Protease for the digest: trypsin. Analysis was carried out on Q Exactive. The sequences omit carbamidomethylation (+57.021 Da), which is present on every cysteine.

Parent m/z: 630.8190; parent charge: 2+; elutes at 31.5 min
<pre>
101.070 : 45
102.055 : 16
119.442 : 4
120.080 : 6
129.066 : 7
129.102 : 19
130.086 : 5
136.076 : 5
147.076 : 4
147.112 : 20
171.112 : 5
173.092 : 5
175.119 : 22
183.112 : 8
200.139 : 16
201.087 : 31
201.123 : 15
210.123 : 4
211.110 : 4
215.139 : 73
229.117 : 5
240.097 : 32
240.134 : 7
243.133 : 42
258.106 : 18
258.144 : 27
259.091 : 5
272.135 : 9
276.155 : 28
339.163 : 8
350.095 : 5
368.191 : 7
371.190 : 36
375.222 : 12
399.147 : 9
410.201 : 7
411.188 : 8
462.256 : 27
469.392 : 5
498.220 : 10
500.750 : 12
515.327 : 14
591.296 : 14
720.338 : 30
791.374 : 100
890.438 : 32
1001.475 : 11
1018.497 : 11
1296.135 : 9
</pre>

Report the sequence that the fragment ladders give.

Precursor m/z 630.8190, charge 2+, neutral mass 1259.623 Da.

y ladder from the C-terminus, baseline water + proton = 19.018:
y1 147.112: +128.094 = K
y2 276.155: +129.043 = E
y3 375.222: +99.067 = V
y4 462.256: +87.034 = S
y5 591.296: +129.040 = E
y6 720.338: +129.042 = E
y7 791.374: +71.036 = A
y8 890.438: +99.064 = V
y9 1018.497: +128.059 = Q
Intact peptide (MH+) less the final y ion: 242.13 = tentatively E + L/I, or K + N, order unknown

The b ions, taken from the N-terminus, build up from a proton (1.007):
b2 243.133: +242.126 = tentatively E + L/I, or K + N, order unknown
b3 371.190: +128.057 = Q

That gives [242.126 Da]QVAEESVEK; these steps do not settle the rest.

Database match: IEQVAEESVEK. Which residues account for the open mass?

Gap 242.126 -> IE (242.127)
The peptide's calculated mass is 1259.625 Da.

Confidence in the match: confident
Peak annotations: 101.070: imm. Q; 102.055: imm. E; 129.102: y1-H2O; 130.086: y1-NH3; 147.112: y1; 171.112: int VA; 173.092: int AE-CO; 201.087: int AE; 201.123: int VE-CO; 215.139: a2; 229.117: int VE; 240.097: int EQ-H2O; 243.133: b2; 258.106: int EQ; 258.144: y2-H2O; 259.091: int EE; 276.155: y2; 371.190: b3; 375.222: y3; 462.256: y4; 500.750: y9-H2O++; 591.296: y5; 720.338: y6; 791.374: y7; 890.438: y8; 1001.475: y9-NH3; 1018.497: y9